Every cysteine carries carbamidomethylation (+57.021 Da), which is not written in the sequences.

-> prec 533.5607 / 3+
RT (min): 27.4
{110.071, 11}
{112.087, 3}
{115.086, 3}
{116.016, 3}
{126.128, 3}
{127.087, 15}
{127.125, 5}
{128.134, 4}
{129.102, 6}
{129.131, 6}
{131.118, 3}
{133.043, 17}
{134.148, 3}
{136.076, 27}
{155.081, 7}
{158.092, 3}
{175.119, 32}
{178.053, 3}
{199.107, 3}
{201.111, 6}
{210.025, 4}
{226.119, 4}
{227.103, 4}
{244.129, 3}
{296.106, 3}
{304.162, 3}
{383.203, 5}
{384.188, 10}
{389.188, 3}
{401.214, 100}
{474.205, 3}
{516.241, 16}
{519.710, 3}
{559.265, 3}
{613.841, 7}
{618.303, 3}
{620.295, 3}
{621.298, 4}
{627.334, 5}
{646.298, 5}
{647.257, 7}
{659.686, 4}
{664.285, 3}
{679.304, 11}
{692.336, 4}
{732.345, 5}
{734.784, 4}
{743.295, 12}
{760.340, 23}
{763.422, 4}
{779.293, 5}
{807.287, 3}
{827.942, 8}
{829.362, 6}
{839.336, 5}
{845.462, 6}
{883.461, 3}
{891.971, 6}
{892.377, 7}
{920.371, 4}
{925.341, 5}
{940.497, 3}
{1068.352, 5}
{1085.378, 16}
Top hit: ICRESNCYDPER
Conf.: almost certain, 99%
Molecular formula: C63H99N21O24S2 | Monoisotopic mass: 1597.6613 Da | Error: -0.7 ppm | Explained intensity: 61% | Bond coverage: 9 of 11 | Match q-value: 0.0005
Peak annotations:
{110.071, 11} ?
{112.087, 3} immonium R-NH3
{115.086, 3} ?
{116.016, 3} ?
{126.128, 3} ?
{127.087, 15} ?
{127.125, 5} ?
{128.134, 4} ?
{129.102, 6} ?
{129.131, 6} ?
{131.118, 3} ?
{133.043, 17} immonium C(cam)
{134.148, 3} ?
{136.076, 27} immonium Y
{155.081, 7} ?
{158.092, 3} y1-NH3+
{175.119, 32} y1+
{178.053, 3} ?
{199.107, 3} internal PE-CO
{201.111, 6} y3++
{210.025, 4} ?
{226.119, 4} ?
{227.103, 4} internal PE
{244.129, 3} ?
{296.106, 3} ?
{304.162, 3} y2+
{383.203, 5} y3-H2O+
{384.188, 10} y3-NH3+
{389.188, 3} ?
{401.214, 100} y3+
{474.205, 3} ?
{516.241, 16} y4+
{519.710, 3} ?
{559.265, 3} b4+
{613.841, 7} ?
{618.303, 3} a5+
{620.295, 3} ?
{621.298, 4} ?
{627.334, 5} ?
{646.298, 5} b5+
{647.257, 7} ?
{659.686, 4} ?
{664.285, 3} ?
{679.304, 11} y5+
{692.336, 4} ?
{732.345, 5} a6+
{734.784, 4} y11-NH3++
{743.295, 12} y11++
{760.340, 23} b6+
{763.422, 4} ?
{779.293, 5} ?
{807.287, 3} ?
{827.942, 8} ?
{829.362, 6} ?
{839.336, 5} y6+
{845.462, 6} ?
{883.461, 3} ?
{891.971, 6} ?
{892.377, 7} a7+
{920.371, 4} b7+
{925.341, 5} ?
{940.497, 3} ?
{1068.352, 5} ?
{1085.378, 16} ?

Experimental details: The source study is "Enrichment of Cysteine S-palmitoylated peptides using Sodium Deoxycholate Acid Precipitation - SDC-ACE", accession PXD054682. The study covers Acyrthosiphon pisum and Mus musculus. Sample conditions: material: tissue membrane protein fraction (pooled TMT mix of six tissues); tmt channels: kidney, heart, brain, liver, brown adipose tissue, white adipose tissue (2 replicates each), tissue mixture; extract: SDC-ACE enriched de-palmitoylated peptides; method: TMTpro labelling, high pH RP fractionation, Orbitrap Exploris 480, HCD; fraction: high pH fraction 03. The peptides result from digestion with trypsin. Frag. method: HCD.